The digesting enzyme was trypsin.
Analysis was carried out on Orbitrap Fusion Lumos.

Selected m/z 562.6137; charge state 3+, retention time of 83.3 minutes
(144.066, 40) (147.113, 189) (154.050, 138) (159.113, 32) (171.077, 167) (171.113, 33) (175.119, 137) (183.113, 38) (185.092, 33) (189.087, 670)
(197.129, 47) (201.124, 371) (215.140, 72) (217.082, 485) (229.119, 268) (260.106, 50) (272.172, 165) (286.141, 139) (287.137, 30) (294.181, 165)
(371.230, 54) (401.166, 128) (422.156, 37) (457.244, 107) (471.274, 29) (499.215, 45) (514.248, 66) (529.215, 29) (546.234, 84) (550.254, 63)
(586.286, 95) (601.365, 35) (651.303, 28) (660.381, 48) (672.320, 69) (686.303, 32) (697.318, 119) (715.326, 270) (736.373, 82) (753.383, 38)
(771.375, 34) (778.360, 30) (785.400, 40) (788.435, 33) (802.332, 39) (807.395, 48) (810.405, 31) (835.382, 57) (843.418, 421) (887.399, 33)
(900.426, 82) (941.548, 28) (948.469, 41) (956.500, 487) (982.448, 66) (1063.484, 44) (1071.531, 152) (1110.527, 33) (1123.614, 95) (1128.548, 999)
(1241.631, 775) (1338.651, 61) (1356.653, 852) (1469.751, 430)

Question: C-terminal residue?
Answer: K, lysine.

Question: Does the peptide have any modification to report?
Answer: No, none.

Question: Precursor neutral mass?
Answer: Subtract 1.00728 from the m/z and multiply the result by 3: 1684.819 Da.

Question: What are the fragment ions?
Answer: [(147.113, "y1+"), (294.181, "y2+"), (457.244, "y3+"), (586.286, "y4+"), (715.326, "y5+"), (956.500, "y7+"), (1071.531, "y8+"), (1128.548, "y9+"), (1241.631, "y10+"), (1356.653, "y11+"), (1469.751, "y12+"), (217.082, "b2+"), (843.418, "b8+"), (697.318, "y5-H2O+"), (1110.527, "y9-H2O+"), (1338.651, "y11-H2O+"), (189.087, "a2+"), (171.113, "internal LG"), (201.124, "internal ID-CO"), (229.119, "internal ID"), (286.141, "internal DLG"), (371.230, "internal IKE"), (401.166, "internal DLGD"), (422.156, "internal EEY"), (550.254, "internal KEEY")]

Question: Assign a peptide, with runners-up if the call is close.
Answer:
1. SEIDLGDIKEEYFK (confidence 99%)

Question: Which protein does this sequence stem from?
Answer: Annexin (g.39068, A0A1B6GXD1, Cuerna arida), residues 163 to 176 (shared; other genes: 3).

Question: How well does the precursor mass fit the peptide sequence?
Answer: The computed m/z is 562.6138; the error is therefore -0.2 ppm.